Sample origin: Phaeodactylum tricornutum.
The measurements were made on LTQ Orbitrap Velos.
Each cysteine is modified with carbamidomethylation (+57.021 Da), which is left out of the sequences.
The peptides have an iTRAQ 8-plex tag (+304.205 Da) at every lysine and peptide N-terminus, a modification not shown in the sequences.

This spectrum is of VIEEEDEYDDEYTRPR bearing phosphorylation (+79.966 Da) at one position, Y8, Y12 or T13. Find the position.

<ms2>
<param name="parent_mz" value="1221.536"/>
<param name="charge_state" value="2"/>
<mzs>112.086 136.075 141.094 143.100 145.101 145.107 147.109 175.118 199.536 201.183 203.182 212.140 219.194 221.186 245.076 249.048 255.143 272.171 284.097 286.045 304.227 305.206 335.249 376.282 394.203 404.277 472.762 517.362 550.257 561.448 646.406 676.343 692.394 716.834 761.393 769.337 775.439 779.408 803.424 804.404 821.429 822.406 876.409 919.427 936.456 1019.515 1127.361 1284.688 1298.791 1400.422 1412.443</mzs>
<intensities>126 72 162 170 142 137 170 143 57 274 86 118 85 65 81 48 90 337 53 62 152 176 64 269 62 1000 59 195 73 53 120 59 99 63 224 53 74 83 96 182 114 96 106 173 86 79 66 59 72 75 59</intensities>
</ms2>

The modification must be on Y8, not on Y12, to fit y5 at 692.394, y6 at 821.429 and y7 at 936.456. The ions y5 at 692.394, y6 at 821.429 and y7 at 936.456 fit Y8 and not T13. Modified at Y8: VIEEEDEY(ph)DDEYTRPR.

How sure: 0.98
Ions assigned: 175.118: y1 | 272.171: y2 | 692.394: y5 | 821.429: y6 | 936.456: y7 | 404.277: b1 | 517.362: b2 | 646.406: b3 | 775.439: b4 | 1019.515: b6 | 255.143: y2-NH3 | 803.424: y6-H2O | 804.404: y6-NH3 | 919.427: y7-NH3 | 376.282: a1 | 245.076: int(ED) | 550.257: int(EYTR) | 112.086: imm R-NH3 | 136.075: imm Y | 305.206: intact tag